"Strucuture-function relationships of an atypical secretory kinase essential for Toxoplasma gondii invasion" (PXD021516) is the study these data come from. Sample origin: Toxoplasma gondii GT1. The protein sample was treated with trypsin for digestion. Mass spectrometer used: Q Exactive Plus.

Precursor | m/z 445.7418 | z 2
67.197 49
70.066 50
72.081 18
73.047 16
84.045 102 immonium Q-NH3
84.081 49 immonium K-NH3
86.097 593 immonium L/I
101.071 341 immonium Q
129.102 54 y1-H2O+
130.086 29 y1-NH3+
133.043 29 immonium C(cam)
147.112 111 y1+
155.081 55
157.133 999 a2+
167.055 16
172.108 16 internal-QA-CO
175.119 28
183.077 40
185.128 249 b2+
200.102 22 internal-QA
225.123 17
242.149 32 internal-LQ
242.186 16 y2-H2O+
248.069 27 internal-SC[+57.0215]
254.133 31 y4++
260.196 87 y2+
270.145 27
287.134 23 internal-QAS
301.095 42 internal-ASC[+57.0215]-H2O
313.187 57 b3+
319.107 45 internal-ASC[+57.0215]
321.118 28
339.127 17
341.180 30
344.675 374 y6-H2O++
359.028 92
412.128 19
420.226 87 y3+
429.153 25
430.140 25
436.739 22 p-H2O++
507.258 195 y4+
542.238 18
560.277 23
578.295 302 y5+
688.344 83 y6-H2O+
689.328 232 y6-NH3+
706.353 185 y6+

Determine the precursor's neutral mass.
The neutral mass is 889.469 Da, from (m/z − 1.00728) × 2.

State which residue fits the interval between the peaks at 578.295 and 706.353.
The distance between the peaks is 128.058, which fits the residue mass of glutamine (Q), 128.059.

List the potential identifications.
ALQASC[+57.0215]LK
Conf.: near certain, 99%

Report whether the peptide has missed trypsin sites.
No missed cleavages.

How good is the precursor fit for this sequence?
A theoretical m/z of 445.7418 puts the error at -0.1 ppm.

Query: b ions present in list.
b2 and b3.